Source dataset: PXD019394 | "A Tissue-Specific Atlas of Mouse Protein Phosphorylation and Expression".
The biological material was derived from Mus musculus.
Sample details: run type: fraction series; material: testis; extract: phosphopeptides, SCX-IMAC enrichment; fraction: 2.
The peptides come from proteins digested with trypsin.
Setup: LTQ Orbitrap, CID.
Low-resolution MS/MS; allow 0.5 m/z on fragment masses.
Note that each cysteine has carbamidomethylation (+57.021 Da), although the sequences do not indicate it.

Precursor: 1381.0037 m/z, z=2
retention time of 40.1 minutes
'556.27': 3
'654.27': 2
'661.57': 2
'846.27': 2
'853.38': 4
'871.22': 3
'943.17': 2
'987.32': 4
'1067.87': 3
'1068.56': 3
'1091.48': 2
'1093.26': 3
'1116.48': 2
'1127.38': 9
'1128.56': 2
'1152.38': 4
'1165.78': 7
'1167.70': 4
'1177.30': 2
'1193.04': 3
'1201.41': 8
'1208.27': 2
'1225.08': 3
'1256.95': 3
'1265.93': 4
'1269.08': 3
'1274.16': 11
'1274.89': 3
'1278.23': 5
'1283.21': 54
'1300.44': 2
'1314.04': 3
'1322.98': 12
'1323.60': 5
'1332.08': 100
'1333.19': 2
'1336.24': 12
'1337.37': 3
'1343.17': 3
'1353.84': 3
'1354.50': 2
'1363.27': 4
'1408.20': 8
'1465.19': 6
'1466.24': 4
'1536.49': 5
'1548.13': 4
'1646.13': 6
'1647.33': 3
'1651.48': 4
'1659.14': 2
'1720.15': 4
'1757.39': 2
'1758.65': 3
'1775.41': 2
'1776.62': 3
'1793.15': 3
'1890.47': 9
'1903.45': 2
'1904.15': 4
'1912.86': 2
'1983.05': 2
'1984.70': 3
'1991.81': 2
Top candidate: TEEAGALAQDEYEEDS(ph)S(ph)DEEDIR (confident)
Calculated mass: 2759.9848 Da
Precursor error: +2.9 ppm
Intensity explained: 47%
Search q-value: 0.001
Protein: Ribosome biogenesis protein BOP1 (Bop1, P97452)
Residues: 97-119
Stretches of unproven order: T1-E2, G5-Q9, E11-E14, S17-R23
Assigned peaks:
- 654.27: b7-H2O
- 853.38: b9-H2O
- 871.22: b9
- 943.17: y7
- 1127.38: y9-H3PO4
- 1128.56: y9-H3PO4 isotope
- 1152.38: y20-H3PO4++
- 1165.78: y19++
- 1201.41: y20++
- 1208.27: y9-NH3
- 1225.08: y9
- 1265.93: y21++
- 1332.08: precursor-H3PO4++
- 1336.24: y10-H2O
- 1337.37: y10-H2O isotope
- 1536.49: b14
- 1651.48: b15
- 1757.39: y13-H2O
- 1775.41: y13
- 1890.47: y14